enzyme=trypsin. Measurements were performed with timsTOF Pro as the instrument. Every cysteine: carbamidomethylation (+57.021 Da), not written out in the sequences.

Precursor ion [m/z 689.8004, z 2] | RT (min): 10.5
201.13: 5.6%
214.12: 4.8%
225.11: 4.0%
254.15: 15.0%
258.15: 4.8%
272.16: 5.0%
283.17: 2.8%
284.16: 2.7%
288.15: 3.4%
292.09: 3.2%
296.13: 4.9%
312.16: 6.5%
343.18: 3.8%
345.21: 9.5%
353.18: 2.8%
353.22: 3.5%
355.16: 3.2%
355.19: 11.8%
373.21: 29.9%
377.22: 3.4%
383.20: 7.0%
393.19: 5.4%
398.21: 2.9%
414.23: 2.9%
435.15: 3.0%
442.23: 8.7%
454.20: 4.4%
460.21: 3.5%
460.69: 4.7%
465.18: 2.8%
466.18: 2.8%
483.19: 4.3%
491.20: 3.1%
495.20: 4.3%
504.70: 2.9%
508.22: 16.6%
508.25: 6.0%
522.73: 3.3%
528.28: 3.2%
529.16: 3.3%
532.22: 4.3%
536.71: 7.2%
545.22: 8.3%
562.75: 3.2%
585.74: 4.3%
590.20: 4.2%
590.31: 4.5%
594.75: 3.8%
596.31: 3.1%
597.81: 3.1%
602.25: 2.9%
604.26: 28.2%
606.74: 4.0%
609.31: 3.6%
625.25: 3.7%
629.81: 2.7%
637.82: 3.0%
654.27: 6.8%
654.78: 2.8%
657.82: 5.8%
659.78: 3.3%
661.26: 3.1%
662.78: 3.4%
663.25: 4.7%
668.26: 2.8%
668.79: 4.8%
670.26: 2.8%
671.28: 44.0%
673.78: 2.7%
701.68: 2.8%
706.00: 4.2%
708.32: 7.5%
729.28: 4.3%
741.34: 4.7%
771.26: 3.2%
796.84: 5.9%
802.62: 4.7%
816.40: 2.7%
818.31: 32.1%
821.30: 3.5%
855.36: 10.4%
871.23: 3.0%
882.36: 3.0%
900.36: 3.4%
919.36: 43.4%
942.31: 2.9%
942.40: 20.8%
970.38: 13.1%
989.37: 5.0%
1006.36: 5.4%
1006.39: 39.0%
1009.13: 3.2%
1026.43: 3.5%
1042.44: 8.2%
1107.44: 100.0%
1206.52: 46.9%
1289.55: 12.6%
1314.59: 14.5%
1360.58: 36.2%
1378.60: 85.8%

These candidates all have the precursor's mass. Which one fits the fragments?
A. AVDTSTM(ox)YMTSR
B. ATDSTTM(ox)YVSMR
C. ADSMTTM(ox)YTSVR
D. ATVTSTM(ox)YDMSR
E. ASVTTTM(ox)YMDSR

Which one? D, ATVTSTM(ox)YDMSR. How many b and y ions match? 0 for A, 2 for B, 0 for C, 11 for D and 6 for E.

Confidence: 99%
What each peak is: 1107.44 y_9, 1378.60 parent, 1206.52 y_10, 671.28 y_5, 919.36 y_7, 1006.39 y_8, 818.31 y_6, 373.21 b_4, 942.40 y_8-CH4SO, 508.22 y_4, 254.15 b_3-H2O, 1289.55 y_11-H2O, 355.19 b_4-H2O, 345.21 a_4, 442.23 b_5-H2O, 545.22 y_9-H2O++, 708.32 b_7, 393.19 y_3, 272.16 b_3, 989.37 y_8-NH3, 594.75 y_10-H2O++